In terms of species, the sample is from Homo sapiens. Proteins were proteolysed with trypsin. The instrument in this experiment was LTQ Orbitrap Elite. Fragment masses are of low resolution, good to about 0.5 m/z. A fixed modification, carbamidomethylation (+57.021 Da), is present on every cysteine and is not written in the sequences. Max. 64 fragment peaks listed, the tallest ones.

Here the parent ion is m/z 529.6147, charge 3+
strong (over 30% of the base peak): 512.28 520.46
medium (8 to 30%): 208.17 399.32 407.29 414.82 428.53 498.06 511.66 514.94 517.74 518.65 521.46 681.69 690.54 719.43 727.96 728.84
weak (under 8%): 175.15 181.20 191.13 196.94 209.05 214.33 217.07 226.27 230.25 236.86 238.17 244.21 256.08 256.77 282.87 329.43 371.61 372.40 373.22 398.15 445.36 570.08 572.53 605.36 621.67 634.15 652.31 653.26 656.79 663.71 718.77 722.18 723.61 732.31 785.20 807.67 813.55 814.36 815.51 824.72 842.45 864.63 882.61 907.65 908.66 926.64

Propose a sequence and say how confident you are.
K(+4)EEEPDK(+4)AVTEDGK(+4)
Estimated confidence: 0.99

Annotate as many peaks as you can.
208.17 = y2, 652.31 = y6, 723.61 = y7, 428.53 = y8^2, 663.71 = y12^2, 727.96 = y13^2, 520.46 = b4, 732.31 = b6, 864.63 = b7, 517.74 = b9^2, 690.54 = b12^2, 244.21 = b2-H2O, 681.69 = b12-H2O^2, 521.46 = b4 M+1

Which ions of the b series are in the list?
b4, b6, b7, b9 and b12.

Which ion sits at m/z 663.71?
The annotation at m/z 663.71 is y12^2, which stands for the last 12 residues (EEPDKAVTEDGK), charge 2+.

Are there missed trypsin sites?
Zero.